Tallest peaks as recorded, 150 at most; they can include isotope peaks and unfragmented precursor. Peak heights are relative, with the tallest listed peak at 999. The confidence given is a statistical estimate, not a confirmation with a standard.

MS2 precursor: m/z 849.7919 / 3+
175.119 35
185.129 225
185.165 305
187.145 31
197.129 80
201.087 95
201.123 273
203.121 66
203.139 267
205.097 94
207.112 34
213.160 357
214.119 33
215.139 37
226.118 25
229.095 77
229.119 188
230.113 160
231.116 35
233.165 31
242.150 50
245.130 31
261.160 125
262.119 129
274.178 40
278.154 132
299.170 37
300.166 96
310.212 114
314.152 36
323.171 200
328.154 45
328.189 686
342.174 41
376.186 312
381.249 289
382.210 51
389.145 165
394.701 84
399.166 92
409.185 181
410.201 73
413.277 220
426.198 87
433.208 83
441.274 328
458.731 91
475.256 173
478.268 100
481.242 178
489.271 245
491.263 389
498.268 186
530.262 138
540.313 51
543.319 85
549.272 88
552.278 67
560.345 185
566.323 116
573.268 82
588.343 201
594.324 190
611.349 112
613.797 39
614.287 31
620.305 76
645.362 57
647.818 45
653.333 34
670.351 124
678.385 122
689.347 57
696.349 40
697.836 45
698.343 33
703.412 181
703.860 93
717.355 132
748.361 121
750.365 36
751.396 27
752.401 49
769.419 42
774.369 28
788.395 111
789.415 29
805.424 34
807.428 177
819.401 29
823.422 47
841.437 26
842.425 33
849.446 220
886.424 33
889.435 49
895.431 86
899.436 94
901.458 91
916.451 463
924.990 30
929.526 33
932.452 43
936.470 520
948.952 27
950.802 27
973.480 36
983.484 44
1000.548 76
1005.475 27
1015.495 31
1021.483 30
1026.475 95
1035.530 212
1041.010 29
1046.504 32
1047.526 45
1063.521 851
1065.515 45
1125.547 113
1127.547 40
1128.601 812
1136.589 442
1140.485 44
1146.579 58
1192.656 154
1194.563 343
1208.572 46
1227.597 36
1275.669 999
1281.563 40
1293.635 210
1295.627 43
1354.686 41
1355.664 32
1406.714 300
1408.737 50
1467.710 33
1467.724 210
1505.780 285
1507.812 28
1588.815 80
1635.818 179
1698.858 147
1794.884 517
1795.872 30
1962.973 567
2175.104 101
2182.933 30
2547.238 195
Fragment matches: 185.129 (y2-H2O); 185.165 (a2); 203.139 (y2); 213.160 (b2); 226.118 (APG internal); 229.095 (GGN internal); 274.178 (y3); 299.170 (QIG internal); 310.212 (b3); 323.171 (PAPG internal); 342.174 (IGGN internal); 381.249 (b4); 426.198 (PEAQ internal); 491.263 (PAPGPA internal); 573.268 (PEAQF internal); 703.412 (b8); 1000.548 (b11); 1128.601 (b12); 1275.669 (b13); 1406.714 (b14); 1505.780 (b15); 1588.815 (b16-H2O)
Leading candidate: IVPAPGPAPEAQFMVTQIGGNVVALA [probable]
PTMs: none | Error: -1.1 ppm | Explained intensity: 26% | Cleavages seen: 11 of 25 | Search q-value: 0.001 | From protein: Tudor domain-containing protein (NEMVEDRAFT_v1g248415, A7T0X8) | Protein positions: 521-546 | Protein's organism: Nematostella vectensis | Neutral mass: 2546.354 Da

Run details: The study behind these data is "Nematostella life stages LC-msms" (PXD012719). This sample is of Nematostella vectensis origin. Proteins were cut into peptides with trypsin. Acquisition instrument: Q Exactive. The peak lists were processed by MaxQuant, which moves fragments of known charge to their 1+ m/z.